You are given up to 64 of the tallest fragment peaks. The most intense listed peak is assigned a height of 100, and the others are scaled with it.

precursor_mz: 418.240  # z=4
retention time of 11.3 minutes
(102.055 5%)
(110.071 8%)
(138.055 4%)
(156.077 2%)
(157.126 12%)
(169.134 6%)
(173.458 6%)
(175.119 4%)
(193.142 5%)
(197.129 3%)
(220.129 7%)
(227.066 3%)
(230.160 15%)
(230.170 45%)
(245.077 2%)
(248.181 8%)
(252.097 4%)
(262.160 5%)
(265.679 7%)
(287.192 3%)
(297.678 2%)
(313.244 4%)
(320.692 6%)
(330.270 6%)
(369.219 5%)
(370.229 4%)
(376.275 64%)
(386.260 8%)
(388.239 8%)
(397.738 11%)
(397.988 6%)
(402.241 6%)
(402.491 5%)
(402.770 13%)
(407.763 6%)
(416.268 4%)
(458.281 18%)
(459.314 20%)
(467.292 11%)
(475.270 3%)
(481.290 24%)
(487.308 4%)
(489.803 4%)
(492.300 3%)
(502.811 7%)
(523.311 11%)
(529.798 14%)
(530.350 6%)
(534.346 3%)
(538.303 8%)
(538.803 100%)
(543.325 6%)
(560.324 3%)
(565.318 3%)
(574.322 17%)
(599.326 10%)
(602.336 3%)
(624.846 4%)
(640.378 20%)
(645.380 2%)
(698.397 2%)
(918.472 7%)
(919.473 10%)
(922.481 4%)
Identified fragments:
102.055,imm. E
227.066,ED-H2O internal
230.160,y2-CH4SO^2
230.170,whole tag
245.077,ED internal
262.160,y2^2
265.679,y3-CH4SO^2
287.192,b1
297.678,y3^2
370.229,b2-H2O
376.275,y1
388.239,b2
402.241,precursor-CH4SO^4
402.491,precursor-CH4SO^4+i
407.763,b4-H2O^2
459.314,y2-CH4SO
475.270,b3
481.290,b5^2
487.308,K(tmt)E internal
523.311,y2
529.798,b6-H2O^2
530.350,y3-CH4SO
538.803,b6^2
565.318,b7-H2O^2
574.322,b7^2
602.336,K(tmt)ED internal
645.380,y4-CH4SO
Matches:
1. (tmt)-GTSK(tmt)EDAM(ox)K(tmt), 99%
PTMs: a TMT 6/10/11-plex tag on the N-terminus, a TMT 6/10/11-plex tag on K4, oxidation on M8 and a TMT 6/10/11-plex tag on K9; Chemical formula: C62[13C]12H127N14[15N]3O23S; Calculated mass: 1668.9325 Da; Explained intensity: 61%; Source protein: Acyl-CoA-binding protein (DBI, P07108); Protein's organism: Homo sapiens; Order not shown by the fragments: K4-E5

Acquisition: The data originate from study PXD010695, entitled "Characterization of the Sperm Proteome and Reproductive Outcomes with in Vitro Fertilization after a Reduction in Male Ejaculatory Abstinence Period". Sample from Homo sapiens. Experimental condition: material: sperm from semen; clinical group: normal. Proteins were digested with trypsin. Fragmentation was carried out by HCD, with Orbitrap Fusion as the instrument.